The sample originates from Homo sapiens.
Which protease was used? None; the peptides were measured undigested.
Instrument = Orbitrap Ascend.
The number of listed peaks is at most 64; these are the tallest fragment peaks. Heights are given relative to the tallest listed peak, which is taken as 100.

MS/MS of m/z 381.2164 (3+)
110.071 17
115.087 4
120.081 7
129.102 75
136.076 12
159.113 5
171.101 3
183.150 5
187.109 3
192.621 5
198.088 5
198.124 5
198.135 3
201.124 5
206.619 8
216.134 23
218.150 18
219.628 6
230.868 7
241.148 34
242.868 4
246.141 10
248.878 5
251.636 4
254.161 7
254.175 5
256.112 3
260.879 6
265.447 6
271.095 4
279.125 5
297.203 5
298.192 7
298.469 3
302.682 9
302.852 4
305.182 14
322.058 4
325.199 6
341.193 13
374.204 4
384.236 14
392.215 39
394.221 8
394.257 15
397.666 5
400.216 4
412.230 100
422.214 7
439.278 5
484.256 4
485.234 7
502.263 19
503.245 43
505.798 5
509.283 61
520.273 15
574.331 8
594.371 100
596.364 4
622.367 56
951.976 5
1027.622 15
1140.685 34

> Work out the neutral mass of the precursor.
Result 1140.627 Da; calc: (m/z − 1.00728) × 3.

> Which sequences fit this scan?
SPRAPLQSSKA
Certainty: 0.99

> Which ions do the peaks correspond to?
171.101 = b3²⁺ | 198.124 = internal SK-H2O | 201.124 = y2-NH3 | 206.619 = b4²⁺ | 216.134 = internal SK | 218.150 = y2 | 246.141 = b5-H2O²⁺ | 251.636 = y5-H2O²⁺ | 254.161 = internal PR | 302.682 = b6-H2O²⁺ | 305.182 = y3 | 325.199 = internal PRA | 341.193 = b3 | 374.204 = y4-H2O | 384.236 = a4 | 392.215 = y4 | 394.221 = b4-H2O | 412.230 = b4 | 502.263 = y5-H2O | 503.245 = y5-NH3 | 509.283 = b5 | 520.273 = y5 | 594.371 = a6 | 622.367 = b6